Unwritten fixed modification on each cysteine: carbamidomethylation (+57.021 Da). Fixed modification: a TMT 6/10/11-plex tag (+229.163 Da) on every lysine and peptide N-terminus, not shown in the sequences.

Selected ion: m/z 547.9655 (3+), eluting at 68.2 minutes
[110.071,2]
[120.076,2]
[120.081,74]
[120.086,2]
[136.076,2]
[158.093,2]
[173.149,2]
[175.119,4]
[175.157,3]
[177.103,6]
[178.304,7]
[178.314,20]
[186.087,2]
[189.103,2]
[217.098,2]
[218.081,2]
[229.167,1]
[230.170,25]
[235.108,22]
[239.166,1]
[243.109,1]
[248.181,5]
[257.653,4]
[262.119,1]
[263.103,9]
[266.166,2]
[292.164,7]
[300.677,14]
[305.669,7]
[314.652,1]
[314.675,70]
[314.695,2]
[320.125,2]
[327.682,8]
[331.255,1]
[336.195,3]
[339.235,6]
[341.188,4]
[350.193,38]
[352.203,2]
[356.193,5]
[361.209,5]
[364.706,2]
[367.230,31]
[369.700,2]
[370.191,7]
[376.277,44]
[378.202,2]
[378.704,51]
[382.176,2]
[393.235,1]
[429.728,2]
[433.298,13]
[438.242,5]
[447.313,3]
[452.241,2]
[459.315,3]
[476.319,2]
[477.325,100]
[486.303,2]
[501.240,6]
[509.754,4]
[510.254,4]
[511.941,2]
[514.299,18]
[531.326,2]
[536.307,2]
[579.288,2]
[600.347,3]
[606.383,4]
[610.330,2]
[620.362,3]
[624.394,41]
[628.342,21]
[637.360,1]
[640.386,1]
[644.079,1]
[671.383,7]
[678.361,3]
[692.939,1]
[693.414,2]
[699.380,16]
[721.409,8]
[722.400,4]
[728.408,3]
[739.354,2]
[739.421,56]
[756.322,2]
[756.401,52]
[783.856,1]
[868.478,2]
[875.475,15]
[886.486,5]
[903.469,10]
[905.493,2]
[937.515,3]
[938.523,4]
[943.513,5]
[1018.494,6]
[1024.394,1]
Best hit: HFNAGFN[+0.9840]FTK
Match confidence: firm, 99%
PTMs: deamidation on N7; Elemental formula: C72[13C]8H114N16[15N]2O19; Matched intensity: 82%; Cleavages seen: 9 of 9; Observed mass: 1640.875 Da; Order not shown by the fragments: none
Peak identities: 376.277 y1, 477.325 y2, 239.166 y2(2+), 624.394 y3, 739.421 y4, 886.486 y5, 943.513 y6, 367.230 b1, 514.299 b2, 257.653 b2(2+), 628.342 b3, 314.675 b3(2+), 699.380 b4, 350.193 b4(2+), 756.401 b5, 378.704 b5(2+), 903.469 b6, 452.241 b6(2+), 1018.494 b7, 509.754 b7(2+), 459.315 y2-H2O, 606.383 y3-H2O, 721.409 y4-H2O, 722.400 y4-NH3, 361.209 y4-H2O(2+), 868.478 y5-H2O, 610.330 b3-H2O, 305.669 b3-H2O(2+), 341.188 b4-H2O(2+), 369.700 b5-H2O(2+), 370.191 b5-NH3(2+), 501.240 b7-NH3(2+), 339.235 a1, 486.303 a2, 600.347 a3, 671.383 a4, 728.408 a5, 875.475 a6, 158.093 internal NA-CO, 186.087 internal NA, 235.108 internal FN[+0.9840]-CO, 243.109 internal NAG, 262.119 internal FN, 263.103 internal FN[+0.9840], 320.125 internal GFN[+0.9840], 110.071 immonium H, 120.081 immonium F, 230.170 whole tag, 510.254 b7(2+) 13C

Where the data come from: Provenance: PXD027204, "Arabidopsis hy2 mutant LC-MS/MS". Species of origin: Arabidopsis thaliana. Sample details: strain: Col-4; material: seedlings; genotype: wild type; medium: half-strength Murashige and Skoog, 1% sucrose, agar; fraction: 5. The peptides come from proteins digested with trypsin. The peptide ions were fragmented by HCD; the mass spectrometer was Orbitrap Fusion Lumos.